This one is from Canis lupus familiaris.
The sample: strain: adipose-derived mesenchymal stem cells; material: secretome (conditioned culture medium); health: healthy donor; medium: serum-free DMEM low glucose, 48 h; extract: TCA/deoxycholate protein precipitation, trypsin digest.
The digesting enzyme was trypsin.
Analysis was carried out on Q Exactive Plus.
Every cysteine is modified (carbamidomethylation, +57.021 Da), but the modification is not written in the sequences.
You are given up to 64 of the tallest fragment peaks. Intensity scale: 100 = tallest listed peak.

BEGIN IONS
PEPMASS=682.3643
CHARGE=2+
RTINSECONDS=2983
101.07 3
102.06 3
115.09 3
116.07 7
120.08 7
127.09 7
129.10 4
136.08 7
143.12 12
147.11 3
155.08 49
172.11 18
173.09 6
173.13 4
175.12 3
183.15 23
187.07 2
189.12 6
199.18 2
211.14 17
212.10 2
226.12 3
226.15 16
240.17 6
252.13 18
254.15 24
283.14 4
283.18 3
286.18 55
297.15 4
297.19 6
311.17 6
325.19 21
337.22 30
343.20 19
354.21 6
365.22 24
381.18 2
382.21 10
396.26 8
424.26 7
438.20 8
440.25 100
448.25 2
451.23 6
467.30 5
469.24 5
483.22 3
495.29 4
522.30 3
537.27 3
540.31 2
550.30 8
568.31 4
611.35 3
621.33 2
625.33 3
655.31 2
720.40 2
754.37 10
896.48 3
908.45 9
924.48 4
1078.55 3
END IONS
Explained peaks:
- y2 +LG, 189.12
- y3 +P, 286.18
- y4 +G, 343.20
- y5 +P, 440.25
- b4, 325.19
- b5 +V, 424.26
- b6 +A, 495.29
- b11, 924.48
- b13 +PG, 1078.55
- b8-H2O, 621.33
- b9-H2O, 720.40
- a2, 143.12
- a3, 240.17
- a4, 297.19
- a5, 396.26
- a6, 467.30
- a11, 896.48
- internal PGP, 252.13
- internal PGV, 254.15
- internal PGPL, 365.22
- internal EPGP, 381.18
- internal PGVAG, 382.21
- internal PGVAGS, 469.24
- imm. E, 102.06
Candidates:
#1 GLPGVAGSVGEPGPLG	fairly confident, 90%
Mods: none
Monoisotopic mass: 1362.7143 Da
Matched intensity: 53%
Bond coverage: 7 of 15
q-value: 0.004
Species: Canis lupus
Neutral mass: 1362.714 Da
Stretches of unproven order: G1-G4, G7-E11, L15-G16